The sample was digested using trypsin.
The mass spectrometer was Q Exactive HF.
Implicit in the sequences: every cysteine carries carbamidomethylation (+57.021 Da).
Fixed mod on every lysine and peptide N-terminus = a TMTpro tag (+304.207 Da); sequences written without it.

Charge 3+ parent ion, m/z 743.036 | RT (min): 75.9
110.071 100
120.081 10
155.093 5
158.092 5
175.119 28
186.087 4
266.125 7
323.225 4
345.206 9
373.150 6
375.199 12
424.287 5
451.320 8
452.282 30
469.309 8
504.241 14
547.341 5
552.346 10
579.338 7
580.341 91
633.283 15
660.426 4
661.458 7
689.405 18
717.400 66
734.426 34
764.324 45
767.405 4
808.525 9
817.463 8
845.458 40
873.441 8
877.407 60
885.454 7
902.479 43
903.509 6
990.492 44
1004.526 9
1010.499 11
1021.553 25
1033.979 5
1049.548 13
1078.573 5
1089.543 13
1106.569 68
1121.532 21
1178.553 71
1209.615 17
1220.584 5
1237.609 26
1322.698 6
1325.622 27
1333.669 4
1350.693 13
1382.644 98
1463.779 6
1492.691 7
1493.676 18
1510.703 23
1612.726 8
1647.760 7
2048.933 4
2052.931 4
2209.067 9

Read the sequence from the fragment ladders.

Charge 3+ and m/z 743.036 put the neutral mass of the precursor at 2226.086 Da.

Beginning at water plus a proton (19.018), read the y ions from the C-terminus:
y1 175.119: +156.101 = R
y3 375.199: +200.080 = a gap that fits A + E (order open)
y4 504.241: +129.042 = E
y5 633.283: +129.042 = E
y6 764.324: +131.041 = M
y7 877.407: +113.083 = L/I
y8 990.492: +113.085 = L/I
y9 1121.532: +131.040 = M
y10 1178.553: +57.021 = G
y11 1325.622: +147.069 = F
y12 1382.644: +57.022 = G
y13 1510.703: +128.059 = Q
y14 1647.760: +137.057 = H
MH+ - last y ion: 579.33 = a gap that fits F + Q, after taking off the terminal +304.21 (order open)

The b series is read from the N-terminus and starts from a proton (1.007):
b1 452.282: +451.275 = F with the terminal +304.21
b2 580.341: +128.059 = Q
b3 717.400: +137.059 = H
b4 845.458: +128.058 = Q
b5 902.479: +57.021 = G
b6 1049.548: +147.069 = F
b7 1106.569: +57.021 = G
b8 1237.609: +131.040 = M
b9 1350.693: +113.084 = L/I
b10 1463.779: +113.086 = L/I

Combined: FQHQGFGMLLMEE[200.080 Da]R. These steps give only the mass of each gap. Leu and Ile weigh the same, so both are written L.

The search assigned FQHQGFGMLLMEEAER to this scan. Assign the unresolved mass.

The gap of 200.080 is AE, calculated 200.080.
The peptide's calculated mass is 2226.089 Da.

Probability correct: 99%
Fragment assignments: immonium H at 110.071, y12+ at 1382.644, b2+ at 580.341, y10+ at 1178.553, b7+ at 1106.569, b3+ at 717.400, y7+ at 877.407, y6+ at 764.324, y8+ at 990.492, b5+ at 902.479, b4+ at 845.458, b1+ at 452.282, y1+ at 175.119, y11+ at 1325.622, b8+ at 1237.609, a6+ at 1021.553, y13+ at 1510.703, y9+ at 1121.532, y13-NH3+ at 1493.676, a3+ at 689.405, a8+ at 1209.615, y5+ at 633.283, y4+ at 504.241, b6+ at 1049.548, b9+ at 1350.693, b7-NH3+ at 1089.543, y3+ at 375.199, immonium F at 120.081, a2+ at 552.346, a4+ at 817.463, y14+ at 1647.760, QH internal at 266.125, b5-NH3+ at 885.454, y13-H2O+ at 1492.691, a9+ at 1322.698, b10+ at 1463.779, y1-NH3+ at 158.092, a1+ at 424.287, b8-NH3+ at 1220.584, a7+ at 1078.573, b9-NH3+ at 1333.669, QG internal at 186.087